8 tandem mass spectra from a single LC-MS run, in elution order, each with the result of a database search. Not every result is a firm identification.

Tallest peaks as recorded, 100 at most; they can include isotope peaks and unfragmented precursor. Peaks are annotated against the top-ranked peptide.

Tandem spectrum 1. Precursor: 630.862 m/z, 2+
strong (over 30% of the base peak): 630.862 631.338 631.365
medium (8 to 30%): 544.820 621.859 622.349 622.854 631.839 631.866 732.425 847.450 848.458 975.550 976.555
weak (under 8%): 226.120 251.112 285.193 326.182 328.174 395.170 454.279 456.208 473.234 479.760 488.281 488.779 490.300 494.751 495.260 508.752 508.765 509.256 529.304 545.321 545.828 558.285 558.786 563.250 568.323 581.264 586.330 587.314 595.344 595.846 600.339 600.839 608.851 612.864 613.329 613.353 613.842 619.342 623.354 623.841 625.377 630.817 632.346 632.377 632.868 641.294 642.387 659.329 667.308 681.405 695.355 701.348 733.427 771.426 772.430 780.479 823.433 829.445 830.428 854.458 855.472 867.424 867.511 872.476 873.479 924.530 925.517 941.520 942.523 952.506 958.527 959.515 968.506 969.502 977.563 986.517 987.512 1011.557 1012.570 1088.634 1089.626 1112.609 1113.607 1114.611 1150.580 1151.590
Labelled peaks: nothing assigned
Suggested sequence: no confident match
Measured neutral mass: 1259.709 Da

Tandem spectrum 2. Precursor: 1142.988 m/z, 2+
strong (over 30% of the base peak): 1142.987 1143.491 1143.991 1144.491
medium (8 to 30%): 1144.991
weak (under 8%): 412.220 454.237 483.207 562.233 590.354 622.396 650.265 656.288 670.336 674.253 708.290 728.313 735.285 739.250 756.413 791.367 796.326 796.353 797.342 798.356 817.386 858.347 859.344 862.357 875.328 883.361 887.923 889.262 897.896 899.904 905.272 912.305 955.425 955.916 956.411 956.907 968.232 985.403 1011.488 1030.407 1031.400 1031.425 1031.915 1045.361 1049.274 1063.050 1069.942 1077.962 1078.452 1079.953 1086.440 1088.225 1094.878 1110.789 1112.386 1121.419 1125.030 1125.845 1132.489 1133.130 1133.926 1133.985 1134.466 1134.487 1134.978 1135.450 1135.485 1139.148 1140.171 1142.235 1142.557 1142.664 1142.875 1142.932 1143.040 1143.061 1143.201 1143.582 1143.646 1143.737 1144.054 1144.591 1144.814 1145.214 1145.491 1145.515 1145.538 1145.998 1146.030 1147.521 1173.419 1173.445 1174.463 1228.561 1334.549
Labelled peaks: 562.233 [y(5)]; 796.353 [y(7)]; 412.220 [b(4)]; 656.288 [b(6)]; 858.347 [b(8)]; 1173.445 [b(11)]; 708.290 [b(13)(2+)]; 862.357 [y(16)-18(2+)]; 1132.489 [precursor-18(2+)]; 859.344 [b(8) iso1]
Suggested sequence: KPADEDSDAEDNKAPHADDEL isolated at M+3
ID confidence: speculative
Alternative assignments: KPADEDSDAEDN[Deamidated]KAPHADDEL isolated at M+2 (speculative)
A deamidated peptide is hard to tell from a heavier isotope of the unmodified one.
Measured neutral mass: 2283.961 Da (M+3 peak)

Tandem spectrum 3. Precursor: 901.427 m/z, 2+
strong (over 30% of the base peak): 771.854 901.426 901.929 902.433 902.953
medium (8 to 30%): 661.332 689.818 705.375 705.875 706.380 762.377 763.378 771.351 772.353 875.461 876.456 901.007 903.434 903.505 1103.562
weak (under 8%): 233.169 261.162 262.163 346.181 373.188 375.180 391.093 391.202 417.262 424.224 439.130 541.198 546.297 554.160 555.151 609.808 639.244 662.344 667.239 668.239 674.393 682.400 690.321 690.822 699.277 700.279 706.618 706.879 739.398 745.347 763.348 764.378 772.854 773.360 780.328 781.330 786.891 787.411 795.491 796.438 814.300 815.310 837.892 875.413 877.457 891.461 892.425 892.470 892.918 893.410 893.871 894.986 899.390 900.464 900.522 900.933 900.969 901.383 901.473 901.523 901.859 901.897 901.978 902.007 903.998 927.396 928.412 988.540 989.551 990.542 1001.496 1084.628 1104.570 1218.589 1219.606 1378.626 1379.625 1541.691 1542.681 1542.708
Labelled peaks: 417.262 [y(3)]; 546.297 [y(4)]; 661.332 [y(5)]; 762.377 [y(6)]; 875.461 [y(7)]; 988.540 [y(8)]; 1103.562 [y(9)]; 1218.589 [y(10)]; 609.808 [y(10)(2+)]; 1378.626 [y(11)]; 689.818 [y(11)(2+)]; 1541.691 [y(12)]; 771.351 [y(12)(2+)]; 261.162 [b(2)]; 424.224 [b(3)]; 699.277 [b(5)]; 814.300 [b(6)]; 927.396 [b(7)]; 745.347 [y(6)-17]; 233.169 [a(2)]; 892.425 [precursor-18(2+)]; 901.426 [precursor(2+)]; 391.093 [internal C[Carbamidomethyl]DD]; 439.130 [internal YC[Carbamidomethyl]D]; 554.160 [internal YC[Carbamidomethyl]DD]; 690.321 [y(11)(2+) iso1]; 700.279 [b(5) iso1]; 763.378 [y(6) iso1]; 764.378 [y(6) iso2]; 771.854 [y(12)(2+) iso1]; 772.353 [y(12)(2+) iso2]; 772.854 [y(12)(2+) iso3]; 989.551 [y(8) iso1]; 1104.570 [y(9) iso1]; 1542.681 [y(12) iso1]
Suggested sequence: FIYC[Carbamidomethyl]DDLITDENKR
ID confidence: firm
Share of listed intensity explained: 41% | Backbone bonds with an ion: 10 of 13 | Measured neutral mass: 1800.839 Da | Termini: one end was not made by the enzyme

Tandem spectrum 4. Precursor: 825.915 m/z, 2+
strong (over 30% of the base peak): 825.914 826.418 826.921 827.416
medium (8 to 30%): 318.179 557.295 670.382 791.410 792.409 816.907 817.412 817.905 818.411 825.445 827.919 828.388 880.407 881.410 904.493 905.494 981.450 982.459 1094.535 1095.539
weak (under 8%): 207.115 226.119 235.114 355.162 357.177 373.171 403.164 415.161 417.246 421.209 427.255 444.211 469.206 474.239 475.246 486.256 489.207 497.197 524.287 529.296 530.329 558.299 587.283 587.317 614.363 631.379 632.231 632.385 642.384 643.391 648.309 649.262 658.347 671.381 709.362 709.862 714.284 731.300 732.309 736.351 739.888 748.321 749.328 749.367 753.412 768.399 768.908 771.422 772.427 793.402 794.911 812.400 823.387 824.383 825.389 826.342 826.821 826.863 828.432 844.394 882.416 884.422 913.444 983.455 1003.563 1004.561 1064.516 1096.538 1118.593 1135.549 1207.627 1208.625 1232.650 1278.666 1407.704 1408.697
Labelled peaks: nothing assigned
Suggested sequence: no confident match
Measured neutral mass: 1649.815 Da

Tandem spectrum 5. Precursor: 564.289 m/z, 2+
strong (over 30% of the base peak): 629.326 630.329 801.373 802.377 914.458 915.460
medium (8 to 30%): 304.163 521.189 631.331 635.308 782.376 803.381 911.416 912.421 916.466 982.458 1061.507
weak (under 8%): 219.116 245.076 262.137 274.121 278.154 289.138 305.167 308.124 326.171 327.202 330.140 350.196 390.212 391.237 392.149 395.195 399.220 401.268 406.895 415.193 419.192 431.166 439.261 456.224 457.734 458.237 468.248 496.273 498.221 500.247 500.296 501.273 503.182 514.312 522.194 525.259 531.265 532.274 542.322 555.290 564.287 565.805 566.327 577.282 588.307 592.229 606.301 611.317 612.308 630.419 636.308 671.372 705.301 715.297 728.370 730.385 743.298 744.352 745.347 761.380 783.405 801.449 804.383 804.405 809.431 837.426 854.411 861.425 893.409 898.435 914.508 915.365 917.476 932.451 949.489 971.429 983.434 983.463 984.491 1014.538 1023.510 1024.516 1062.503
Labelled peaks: 304.163 [y(2)]; 419.192 [y(3)]; 532.274 [y(4)]; 629.326 [y(5)]; 744.352 [y(6)]; 801.373 [y(7)]; 914.458 [y(8)]; 457.734 [y(8)(2+)]; 327.202 [b(3)]; 611.317 [y(5)-18]; 612.308 [y(5)-17]; 555.290 [precursor-18(2+)]; 564.287 [precursor(2+)]; 245.076 [internal DE]; 326.171 [internal DPI]; 305.167 [y(2) iso1]; 630.329 [y(5) iso1]; 631.331 [y(5) iso2]; 802.377 [y(7) iso1]; 803.381 [y(7) iso2]; 804.383 [y(7) iso3]; 915.460 [y(8) iso1]; 916.466 [y(8) iso2]; 917.476 [y(8) iso3]
Suggested sequence: NVIGDPIDER
ID confidence: firm
Share of listed intensity explained: 63% | Backbone bonds with an ion: 7 of 9 | Measured neutral mass: 1126.563 Da | Termini: one end was not made by the enzyme

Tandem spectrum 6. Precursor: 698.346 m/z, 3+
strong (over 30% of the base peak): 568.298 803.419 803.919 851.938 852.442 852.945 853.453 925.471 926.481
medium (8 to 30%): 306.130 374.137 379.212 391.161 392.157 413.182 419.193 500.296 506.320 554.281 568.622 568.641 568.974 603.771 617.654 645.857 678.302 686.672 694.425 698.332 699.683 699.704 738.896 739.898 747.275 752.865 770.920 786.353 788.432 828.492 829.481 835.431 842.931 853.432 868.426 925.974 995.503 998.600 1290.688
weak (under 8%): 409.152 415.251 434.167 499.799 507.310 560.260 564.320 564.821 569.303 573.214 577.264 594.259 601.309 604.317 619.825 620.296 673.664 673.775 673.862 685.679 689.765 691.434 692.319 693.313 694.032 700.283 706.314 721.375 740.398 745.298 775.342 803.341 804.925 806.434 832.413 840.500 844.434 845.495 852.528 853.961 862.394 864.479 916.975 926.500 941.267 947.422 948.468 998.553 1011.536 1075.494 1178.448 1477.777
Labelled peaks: 506.320 [y(4)]; 691.434 [y(5)]; 828.492 [y(6)]; 998.600 [y(8)]; 499.799 [y(8)(2+)]; 564.320 [y(9)(2+)]; 1290.688 [y(10)]; 645.857 [y(10)(2+)]; 738.896 [y(11)(2+)]; 803.419 [y(12)(2+)]; 851.938 [y(13)(2+)]; 568.298 [y(13)(3+)]; 925.471 [y(14)(2+)]; 391.161 [b(3)]; 803.341 [b(6)]; 842.931 [y(13)-18(2+)]; 916.975 [y(14)-17(2+)]; 374.137 [b(3)-17]; 775.342 [a(6)]; 413.182 [internal PEW]; 507.310 [internal LHK[Carbamidomethyl]A]; 564.821 [y(9)(2+) iso1]; 803.919 [y(12)(2+) iso1]; 852.442 [y(13)(2+) iso1]; 852.945 [y(13)(2+) iso2]; 853.453 [y(13)(2+) iso3]; 925.974 [y(14)(2+) iso1]; 926.481 [y(14)(2+) iso2]
Suggested sequence: NEFPEWYEGLHK[Carbamidomethyl]ALFR
ID confidence: fair
Measured neutral mass: 2092.016 Da

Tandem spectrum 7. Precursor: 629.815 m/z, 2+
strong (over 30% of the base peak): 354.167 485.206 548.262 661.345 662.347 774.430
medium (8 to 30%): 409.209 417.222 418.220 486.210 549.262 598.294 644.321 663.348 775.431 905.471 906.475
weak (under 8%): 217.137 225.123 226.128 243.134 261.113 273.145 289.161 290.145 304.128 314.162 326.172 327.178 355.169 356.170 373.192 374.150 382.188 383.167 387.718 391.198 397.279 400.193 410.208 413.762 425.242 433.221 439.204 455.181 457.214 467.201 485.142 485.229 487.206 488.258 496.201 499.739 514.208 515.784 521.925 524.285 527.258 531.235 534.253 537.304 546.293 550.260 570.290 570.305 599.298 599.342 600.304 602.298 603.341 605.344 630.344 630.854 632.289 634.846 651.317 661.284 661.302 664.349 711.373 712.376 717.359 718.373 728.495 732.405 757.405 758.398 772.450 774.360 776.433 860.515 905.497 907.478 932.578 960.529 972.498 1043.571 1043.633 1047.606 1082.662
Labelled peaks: 289.161 [y(2)]; 417.222 [y(3)]; 548.262 [y(4)]; 661.345 [y(5)]; 774.430 [y(6)]; 387.718 [y(6)(2+)]; 905.471 [y(7)]; 243.134 [b(2)]; 354.167 [b(3)]; 485.206 [b(4)]; 598.294 [b(5)]; 711.373 [b(6)]; 400.193 [y(3)-17]; 531.235 [y(4)-17]; 644.321 [y(5)-17]; 757.405 [y(6)-17]; 225.123 [b(2)-18]; 467.201 [b(4)-18]; 326.172 [a(3)]; 457.214 [a(4)]; 373.192 [internal LMQ]; 374.150 [internal MQN]; 226.128 [b(2)-18 iso1]; 327.178 [a(3) iso1]; 355.169 [b(3) iso1]; 356.170 [b(3) iso2]; 486.210 [b(4) iso1]; 549.262 [y(4) iso1]; 599.298 [b(5) iso1]; 600.304 [b(5) iso2]; 662.347 [y(5) iso1]; 663.348 [y(5) iso2]; 664.349 [y(5) iso3]; 712.376 [b(6) iso1]; 775.431 [y(6) iso1]; 776.433 [y(6) iso2]; 906.475 [y(7) iso1]; 907.478 [y(7) iso2]
Suggested sequence: ELE[Dehydrated]MLLMQNR
ID confidence: fair
Alternative assignments: E[Dehydrated]LEMLLMQNR (speculative)
Too few site-determining ions to place the modification firmly.
Measured neutral mass: 1257.615 Da

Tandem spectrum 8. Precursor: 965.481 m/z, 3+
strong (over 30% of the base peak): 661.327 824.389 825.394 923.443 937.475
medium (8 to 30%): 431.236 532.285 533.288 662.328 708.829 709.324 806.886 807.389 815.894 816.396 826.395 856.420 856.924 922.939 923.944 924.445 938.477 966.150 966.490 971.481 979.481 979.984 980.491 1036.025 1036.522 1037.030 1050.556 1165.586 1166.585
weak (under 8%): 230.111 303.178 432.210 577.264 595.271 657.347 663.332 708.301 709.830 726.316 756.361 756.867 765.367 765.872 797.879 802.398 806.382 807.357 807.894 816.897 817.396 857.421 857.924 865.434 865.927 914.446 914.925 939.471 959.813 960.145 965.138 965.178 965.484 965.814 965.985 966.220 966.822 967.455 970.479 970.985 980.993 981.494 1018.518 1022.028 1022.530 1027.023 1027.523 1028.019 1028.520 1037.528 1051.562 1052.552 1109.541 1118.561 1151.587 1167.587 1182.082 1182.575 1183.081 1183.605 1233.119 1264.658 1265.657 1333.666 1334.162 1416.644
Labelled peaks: nothing assigned
Suggested sequence: unidentified
Measured neutral mass: 2893.421 Da

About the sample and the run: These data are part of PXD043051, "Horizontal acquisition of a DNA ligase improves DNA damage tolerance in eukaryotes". The sample derives from Adineta vaga. Experimental condition: material: whole animal soluble protein extract. Digested with trypsin. Mass spectrometer used: timsTOF Pro.